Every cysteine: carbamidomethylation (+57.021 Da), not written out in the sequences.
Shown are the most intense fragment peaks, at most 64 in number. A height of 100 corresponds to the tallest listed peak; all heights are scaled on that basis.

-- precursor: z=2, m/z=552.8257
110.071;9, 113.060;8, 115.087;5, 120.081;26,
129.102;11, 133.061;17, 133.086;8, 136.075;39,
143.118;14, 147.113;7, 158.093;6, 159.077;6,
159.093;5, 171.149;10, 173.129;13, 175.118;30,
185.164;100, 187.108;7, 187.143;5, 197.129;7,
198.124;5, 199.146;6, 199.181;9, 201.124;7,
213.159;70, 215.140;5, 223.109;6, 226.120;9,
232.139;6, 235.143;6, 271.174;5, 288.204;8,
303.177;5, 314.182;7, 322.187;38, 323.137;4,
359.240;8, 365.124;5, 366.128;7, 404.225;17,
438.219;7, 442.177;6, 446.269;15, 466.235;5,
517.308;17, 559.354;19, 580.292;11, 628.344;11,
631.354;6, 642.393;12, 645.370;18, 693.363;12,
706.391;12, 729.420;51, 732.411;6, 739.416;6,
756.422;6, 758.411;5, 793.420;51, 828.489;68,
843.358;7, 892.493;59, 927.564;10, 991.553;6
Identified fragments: 175.118 -> y1+ +R; 288.204 -> y2+ +I; 359.240 -> y3+ +A; 446.269 -> y4+ +S; 559.354 -> y5+ +L; 706.391 -> y6+ +M[+15.9949]; 793.420 -> y7+ +S; 892.493 -> y8+ +V; 991.553 -> y9+ +V; 213.159 -> b2+ +IV; 158.093 -> y1-NH3+; 271.174 -> y2-NH3+; 642.393 -> y6-CH4SO+; 729.420 -> y7-CH4SO+; 828.489 -> y8-CH4SO+; 927.564 -> y9-CH4SO+; 185.164 -> a2+
Best match: IVVSM[+15.9949]LSAIR
Conf.: 99%
Mods: oxidation on M5 | Elemental formula: C48H89N13O14S | Theoretical neutral mass: 1103.6373 Da | Explained intensity: 53% | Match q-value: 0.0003 | Source protein: Low-density lipoprotein receptor-related protein 2 (LRP2, P98164) | Position in protein: 2065-2074 | Species: Homo sapiens | Measured neutral mass: 1103.637 Da | Residues whose order the peaks leave open: none

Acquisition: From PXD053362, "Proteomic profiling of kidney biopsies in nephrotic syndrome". Organism of origin: Homo sapiens. Conditions of this sample: material: laser-microdissected kidney biopsy tissue (FFPE); clinical group: idiopathic nephrotic syndrome. Proteolysis: trypsin. The mass spectrometer used was Orbitrap Exploris 480, with HCD as the fragmentation method.